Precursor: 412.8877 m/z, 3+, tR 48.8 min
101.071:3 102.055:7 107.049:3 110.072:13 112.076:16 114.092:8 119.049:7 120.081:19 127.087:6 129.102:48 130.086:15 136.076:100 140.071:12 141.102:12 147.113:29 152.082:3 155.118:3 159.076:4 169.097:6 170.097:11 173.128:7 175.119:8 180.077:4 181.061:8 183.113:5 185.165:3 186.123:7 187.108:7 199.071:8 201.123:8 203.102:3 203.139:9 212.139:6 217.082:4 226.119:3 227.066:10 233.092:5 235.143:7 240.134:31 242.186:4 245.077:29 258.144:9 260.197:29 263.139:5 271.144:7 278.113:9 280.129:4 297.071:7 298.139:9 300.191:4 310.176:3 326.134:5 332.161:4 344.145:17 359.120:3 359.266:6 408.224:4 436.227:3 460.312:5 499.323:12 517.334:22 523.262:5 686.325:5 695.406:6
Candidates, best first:
1) EDVYNVGTVLK: 0.99
PTMs: none; Chemical formula: C55H89N13O19; Calculated mass: 1235.6398 Da; Precursor mass error: +1.2 ppm; Share of listed intensity explained: 63%; Taxon: Equus caballus; Measured neutral mass: 1235.641 Da
Peak identities: immonium Y (136.076), y1-H2O+ (129.102), int VGT-H2O (240.134), b2+ (245.077), y2+ (260.197), y1+ (147.113), y5+ (517.334), b3+ (344.145), y1-NH3+ (130.086), y5-H2O+ (499.323), b2-H2O+ (227.066), int YN (278.113), int VGT (258.144), int TV (201.123), a1+ (102.055), int TV-CO (173.128), int VY-CO (235.143), y3+ (359.266), y4+ (460.312), b3-H2O+ (326.134), int VY (263.139), int TV-H2O (183.113), a2+ (217.082), y2-H2O+ (242.186), int GT (159.076), y6-NH3++ (300.191)

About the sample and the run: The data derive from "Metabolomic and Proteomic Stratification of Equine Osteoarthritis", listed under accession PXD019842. Species: Equus caballus. Experimental condition: material: synovial fluid; extract: ProteoMiner depleted. Protein cleavage by trypsin. Spectra from Q Exactive.